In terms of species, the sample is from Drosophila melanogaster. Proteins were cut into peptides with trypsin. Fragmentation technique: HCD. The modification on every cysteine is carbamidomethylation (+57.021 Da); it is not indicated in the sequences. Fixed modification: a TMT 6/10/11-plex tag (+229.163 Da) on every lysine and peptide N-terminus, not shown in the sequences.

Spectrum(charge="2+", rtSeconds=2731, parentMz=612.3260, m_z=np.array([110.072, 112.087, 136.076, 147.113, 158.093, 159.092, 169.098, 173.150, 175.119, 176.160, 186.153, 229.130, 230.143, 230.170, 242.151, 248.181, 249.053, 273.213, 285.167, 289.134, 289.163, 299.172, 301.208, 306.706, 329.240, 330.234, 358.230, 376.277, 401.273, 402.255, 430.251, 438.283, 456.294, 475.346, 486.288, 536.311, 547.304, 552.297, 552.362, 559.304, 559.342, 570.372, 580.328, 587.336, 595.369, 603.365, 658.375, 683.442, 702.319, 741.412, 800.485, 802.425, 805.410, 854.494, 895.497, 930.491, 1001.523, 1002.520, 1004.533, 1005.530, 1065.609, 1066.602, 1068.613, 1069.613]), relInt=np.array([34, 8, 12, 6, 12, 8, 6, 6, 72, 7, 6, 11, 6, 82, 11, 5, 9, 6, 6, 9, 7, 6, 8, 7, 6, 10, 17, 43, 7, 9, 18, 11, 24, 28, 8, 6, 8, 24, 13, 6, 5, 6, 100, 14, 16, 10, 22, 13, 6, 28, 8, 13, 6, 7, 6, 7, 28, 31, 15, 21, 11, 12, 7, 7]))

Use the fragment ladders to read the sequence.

Precursor neutral mass is 1222.637 Da (m/z 612.3260, charge state 2+).

From a start of one proton (1.007), the b ions read from the N-terminal end:
b1 358.230: +357.223 = Q with the terminal +229.16
b2 486.288: +128.058 = Q
b3 587.336: +101.048 = T
b4 658.375: +71.039 = A
b5 805.410: +147.035 = M(+15.99)
How far from the last b ion to MH+ minus water? 400.22 = an unread stretch

Sequence with mass gaps: QQTAM(ox)(400.22 Da).

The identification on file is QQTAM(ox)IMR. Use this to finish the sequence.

400.22 Da is IMR, whose residues add up to 400.226.
Peptide mass: 1222.637 Da (calculated).

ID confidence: 0.99
Marked peaks: {"R-NH3 immonium": 112.087, "y(1)-NH3": 158.093, "y(1)": 175.119, "tag ion": 230.170, "y(2)-NH3": 289.134, "a(1)": 330.234, "b(1)": 358.230, "b(2)": 486.288, "a(3)": 559.342, "prec-CH4SO 2+": 580.328, "b(3)": 587.336, "b(4)": 658.375, "b(5)-CH4SO": 741.412, "y(7)-CH4SO": 802.425, "b(5)": 805.410, "b(6)-CH4SO": 854.494}